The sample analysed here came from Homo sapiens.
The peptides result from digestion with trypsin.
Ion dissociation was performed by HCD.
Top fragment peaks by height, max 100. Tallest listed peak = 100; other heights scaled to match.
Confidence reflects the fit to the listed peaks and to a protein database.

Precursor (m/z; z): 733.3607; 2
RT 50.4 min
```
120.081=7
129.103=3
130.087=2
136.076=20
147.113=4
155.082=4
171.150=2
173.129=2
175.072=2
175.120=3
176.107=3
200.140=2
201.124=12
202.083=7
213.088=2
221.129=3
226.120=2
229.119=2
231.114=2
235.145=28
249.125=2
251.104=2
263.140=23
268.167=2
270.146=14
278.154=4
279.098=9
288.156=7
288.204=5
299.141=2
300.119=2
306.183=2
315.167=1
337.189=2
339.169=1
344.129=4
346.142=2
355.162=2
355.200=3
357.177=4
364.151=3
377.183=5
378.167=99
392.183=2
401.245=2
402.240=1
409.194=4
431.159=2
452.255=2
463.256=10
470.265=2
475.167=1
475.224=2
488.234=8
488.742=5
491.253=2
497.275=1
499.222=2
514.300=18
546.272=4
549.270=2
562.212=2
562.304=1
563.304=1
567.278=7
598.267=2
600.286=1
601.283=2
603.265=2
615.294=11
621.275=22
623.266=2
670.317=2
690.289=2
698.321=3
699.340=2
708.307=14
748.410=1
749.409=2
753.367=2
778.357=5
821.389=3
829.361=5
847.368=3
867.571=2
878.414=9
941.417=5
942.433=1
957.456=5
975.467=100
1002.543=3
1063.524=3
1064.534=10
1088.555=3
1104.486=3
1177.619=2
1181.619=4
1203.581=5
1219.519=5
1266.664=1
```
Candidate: VYN(deam)IPGISPDMMK
Confidence in the match: confident
Monoisotopic mass: 1464.6993 Da | From protein: Kelch-like protein 10 (KLHL10, Q6JEL2) | Position in protein: 79-91
Ions assigned: 975.47 (y9); 378.17 (b3); 235.15 (a2); 263.14 (b2); 621.28 (y5); 136.08 (immonium Y); 708.31 (y6); 201.12 (int IS); 463.26 (a4); 279.10 (int YN(deam)); 878.41 (y8); 488.23 (y9(2+)); 567.28 (int PGISPD); 1203.58 (y11); 957.46 (y9-18); 344.13 (int PDM); 409.19 (y3); 147.11 (y1); 155.08 (int PG); 278.15 (y2); 129.10 (y1-18); 355.20 (int PGIS); 821.39 (y7); 1088.56 (y10); 491.25 (b4); 213.09 (int PD); 392.18 (int YN(deam)I); 346.14 (y6-17(2+)); 300.12 (int SPD); 268.17 (int IPG); 130.09 (y1-17); 603.27 (y5-18); 173.13 (int IS-28); 251.10 (int YN(deam)-28); 229.12 (int N(deam)I); 431.16 (int SPDM); 452.26 (int PGISP); 475.17 (int PDMM)